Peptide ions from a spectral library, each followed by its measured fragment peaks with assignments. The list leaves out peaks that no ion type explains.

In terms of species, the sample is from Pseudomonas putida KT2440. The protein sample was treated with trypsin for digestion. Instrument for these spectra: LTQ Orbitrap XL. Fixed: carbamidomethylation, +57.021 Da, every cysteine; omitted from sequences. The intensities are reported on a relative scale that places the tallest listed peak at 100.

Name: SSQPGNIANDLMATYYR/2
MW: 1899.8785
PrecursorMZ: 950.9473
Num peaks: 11
175.119 20 y1
269.124 29 int PGN
382.210 12 int PGNI
673.335 14 y5
799.883 96 y14²⁺
804.365 11 y6
917.457 21 y7
1146.523 37 y9
1217.561 100 y10
1330.645 16 y11
1598.758 68 y14
Conf.: near certain

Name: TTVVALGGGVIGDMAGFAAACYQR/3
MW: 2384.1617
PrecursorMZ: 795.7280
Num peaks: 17
175.119 16 y1
185.091 11 b2-H2O
284.159 30 b3-H2O
302.171 11 b3
401.239 10 b4
454.264 5 b5-H2O
466.241 18 y3
567.349 5 b6-H2O
626.271 40 y4
697.307 79 y5
768.341 100 y6
839.380 87 y7
855.489 17 b10
986.447 19 y8
1043.469 82 y9
1114.510 38 y10
1417.604 28 y13
Conf.: near certain

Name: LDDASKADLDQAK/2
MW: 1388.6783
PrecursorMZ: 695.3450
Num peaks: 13
129.102 100 y1-H2O
130.087 25 y1-NH3
147.113 52 y1
218.150 34 y2
229.117 19 b2
344.147 57 b3
523.778 15 y10²⁺
574.322 5 y5
581.293 72 y11²⁺
638.812 17 y12²⁺
760.381 34 y7
888.486 5 y8
975.507 25 y9
Conf.: very likely
Alternative assignments: LDDASKADIDQAK - long shot

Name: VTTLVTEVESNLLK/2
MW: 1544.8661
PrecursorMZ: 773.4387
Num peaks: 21
173.129 9 a2
183.112 9 b2-H2O
187.144 10 int TL-CO
199.181 11 int LL-CO
201.123 11 b2
215.139 14 int TL
227.175 12 int LL
284.160 51 b3-H2O
298.178 2 int TTL-H2O
302.170 13 b3
316.187 3 int TTL
387.261 9 a4
397.245 24 b4-H2O
415.254 25 b4
574.353 6 y5
703.400 11 y6
802.468 19 y7
931.504 16 y8
1032.556 100 y9
1131.622 49 y10
1244.705 5 y11
Conf.: near certain